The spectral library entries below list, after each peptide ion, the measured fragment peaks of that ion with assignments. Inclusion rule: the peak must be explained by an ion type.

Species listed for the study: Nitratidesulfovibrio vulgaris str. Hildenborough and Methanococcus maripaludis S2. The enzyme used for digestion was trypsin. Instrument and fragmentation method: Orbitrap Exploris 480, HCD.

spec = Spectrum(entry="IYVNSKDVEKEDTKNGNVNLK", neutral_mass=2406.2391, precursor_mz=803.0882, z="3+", mz=np.array([129.103, 130.087, 136.076, 147.113, 249.160, 260.197, 277.156, 374.242, 376.224, 490.272, 494.284, 551.798, 616.320, 644.371, 678.015, 680.367, 710.863, 711.038, 744.886, 758.419, 765.395, 785.420, 794.420, 797.090, 797.415, 820.418, 825.429, 843.428, 851.938, 886.507, 915.980, 959.497, 987.557, 1007.523, 1008.013, 1016.522, 1048.543, 1057.053, 1057.545, 1066.060, 1074.534, 1102.597, 1131.074, 1139.084, 1147.586, 1231.626, 1420.712]), intensity=np.array([272, 77, 255, 185, 788, 79, 732, 145, 101, 70, 278, 90, 72, 134, 273, 151, 112, 852, 79, 341, 785, 229, 312, 261, 535, 88, 84, 74, 292, 114, 197, 390, 227, 77, 260, 788, 85, 100, 269, 1000, 148, 167, 132, 82, 266, 112, 80]), label=["y1-H2O", "y1-NH3", "Y immonium", "y1", "a2", "y2", "b2", "y3", "b3", "b4", "y9(2+)", "y10(2+)", "y11(2+)", "y6", "y18(3+)", "y12(2+)", "b12(2+)", "y19(3+)", "y13(2+)", "y7", "y20(3+)", "y14-H2O(2+)", "y14(2+)", "p-H2O(3+)", "p-NH3(3+)", "b7", "b14(2+)", "y15-NH3(2+)", "y15(2+)", "y8", "y16(2+)", "y17(2+)", "y9", "y18-H2O(2+)", "y18-NH3(2+)", "y18(2+)", "b9", "y19-H2O(2+)", "y19-NH3(2+)", "y19(2+)", "b19(2+)", "y10", "b20(2+)", "y20-NH3(2+)", "y20(2+)", "y11", "b12"])
Assignment confidence: very strong

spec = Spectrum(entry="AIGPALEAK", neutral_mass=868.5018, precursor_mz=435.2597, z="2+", mz=np.array([129.102, 130.087, 147.113, 157.134, 185.129, 201.124, 218.151, 226.119, 314.687, 329.182, 343.197, 347.197, 410.238, 460.278, 531.312, 628.370, 685.387]), intensity=np.array([148, 57, 106, 1000, 226, 51, 45, 60, 88, 34, 43, 43, 40, 62, 92, 82, 524]), label=["y1-H2O", "y1-NH3", "y1", "a2", "b2", "y2-NH3", "y2", "internal GPA", "y6(2+)", "y3-H2O", "y7(2+)", "y3", "b5", "y4", "y5", "y6", "y7"])
Assignment confidence: very strong